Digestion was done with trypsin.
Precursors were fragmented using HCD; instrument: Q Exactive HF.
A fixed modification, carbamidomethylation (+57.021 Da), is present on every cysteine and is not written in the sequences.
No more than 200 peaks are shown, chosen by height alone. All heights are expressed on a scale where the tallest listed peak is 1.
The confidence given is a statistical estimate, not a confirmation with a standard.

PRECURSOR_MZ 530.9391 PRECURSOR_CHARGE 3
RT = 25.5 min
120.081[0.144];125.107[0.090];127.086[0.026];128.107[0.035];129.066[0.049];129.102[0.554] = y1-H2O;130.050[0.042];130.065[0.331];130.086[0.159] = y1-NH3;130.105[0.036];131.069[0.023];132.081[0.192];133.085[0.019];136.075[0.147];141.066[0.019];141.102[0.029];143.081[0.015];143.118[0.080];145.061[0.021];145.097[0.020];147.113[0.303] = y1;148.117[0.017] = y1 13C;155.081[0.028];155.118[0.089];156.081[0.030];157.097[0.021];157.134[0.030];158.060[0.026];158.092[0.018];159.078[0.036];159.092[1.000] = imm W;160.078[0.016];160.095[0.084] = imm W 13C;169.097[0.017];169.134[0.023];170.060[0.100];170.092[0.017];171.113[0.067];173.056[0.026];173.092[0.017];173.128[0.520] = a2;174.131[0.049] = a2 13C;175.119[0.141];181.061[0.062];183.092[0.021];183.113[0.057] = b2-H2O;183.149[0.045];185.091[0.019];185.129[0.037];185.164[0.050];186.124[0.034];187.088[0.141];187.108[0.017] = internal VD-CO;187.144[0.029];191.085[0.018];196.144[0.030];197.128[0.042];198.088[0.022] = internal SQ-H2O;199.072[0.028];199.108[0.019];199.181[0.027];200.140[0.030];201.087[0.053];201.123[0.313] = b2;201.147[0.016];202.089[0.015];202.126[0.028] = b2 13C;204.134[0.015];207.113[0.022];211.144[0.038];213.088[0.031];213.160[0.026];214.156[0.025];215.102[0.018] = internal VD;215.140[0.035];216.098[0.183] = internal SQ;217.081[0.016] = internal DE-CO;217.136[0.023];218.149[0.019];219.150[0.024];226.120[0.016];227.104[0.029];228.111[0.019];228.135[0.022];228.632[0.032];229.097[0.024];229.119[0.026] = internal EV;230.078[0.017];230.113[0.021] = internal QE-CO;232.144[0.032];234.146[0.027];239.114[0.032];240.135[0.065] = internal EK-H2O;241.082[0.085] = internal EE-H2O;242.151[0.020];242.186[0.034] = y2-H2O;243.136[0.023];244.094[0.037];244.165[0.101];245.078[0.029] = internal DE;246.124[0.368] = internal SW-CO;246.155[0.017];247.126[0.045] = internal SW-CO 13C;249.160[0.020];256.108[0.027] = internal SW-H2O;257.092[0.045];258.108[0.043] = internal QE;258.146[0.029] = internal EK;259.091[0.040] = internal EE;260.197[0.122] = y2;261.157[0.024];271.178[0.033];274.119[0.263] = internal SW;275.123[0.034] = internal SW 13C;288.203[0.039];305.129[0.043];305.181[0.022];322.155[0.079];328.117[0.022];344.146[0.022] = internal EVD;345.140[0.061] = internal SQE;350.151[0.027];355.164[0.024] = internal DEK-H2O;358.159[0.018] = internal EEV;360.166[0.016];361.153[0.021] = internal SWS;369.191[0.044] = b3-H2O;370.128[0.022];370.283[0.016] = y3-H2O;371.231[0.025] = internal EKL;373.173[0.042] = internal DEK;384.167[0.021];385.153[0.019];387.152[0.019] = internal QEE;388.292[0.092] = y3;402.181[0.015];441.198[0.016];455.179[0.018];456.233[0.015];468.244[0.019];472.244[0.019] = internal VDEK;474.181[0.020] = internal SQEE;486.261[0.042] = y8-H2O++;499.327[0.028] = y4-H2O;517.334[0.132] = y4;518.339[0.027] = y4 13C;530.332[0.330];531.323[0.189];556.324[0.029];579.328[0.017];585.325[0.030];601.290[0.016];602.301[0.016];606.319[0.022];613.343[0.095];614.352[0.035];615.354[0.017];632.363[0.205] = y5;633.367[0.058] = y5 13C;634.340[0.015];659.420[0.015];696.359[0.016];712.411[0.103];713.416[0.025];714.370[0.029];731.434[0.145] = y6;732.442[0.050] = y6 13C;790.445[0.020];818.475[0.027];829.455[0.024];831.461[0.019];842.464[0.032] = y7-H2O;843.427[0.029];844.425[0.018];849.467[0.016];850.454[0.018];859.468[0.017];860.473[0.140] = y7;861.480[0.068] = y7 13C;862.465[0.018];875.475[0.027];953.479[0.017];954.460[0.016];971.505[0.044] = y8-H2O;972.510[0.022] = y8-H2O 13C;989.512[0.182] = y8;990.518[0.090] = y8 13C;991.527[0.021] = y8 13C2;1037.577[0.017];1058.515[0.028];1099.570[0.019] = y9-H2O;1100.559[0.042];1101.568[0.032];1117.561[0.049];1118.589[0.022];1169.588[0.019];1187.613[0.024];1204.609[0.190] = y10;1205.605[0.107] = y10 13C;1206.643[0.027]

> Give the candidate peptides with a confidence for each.
LSWSQEEVDEKLK
Confidence: secure
Other contenders: -

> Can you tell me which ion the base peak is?
m/z 159.092 = imm W; the immonium ion of tryptophan.

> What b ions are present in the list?
b2.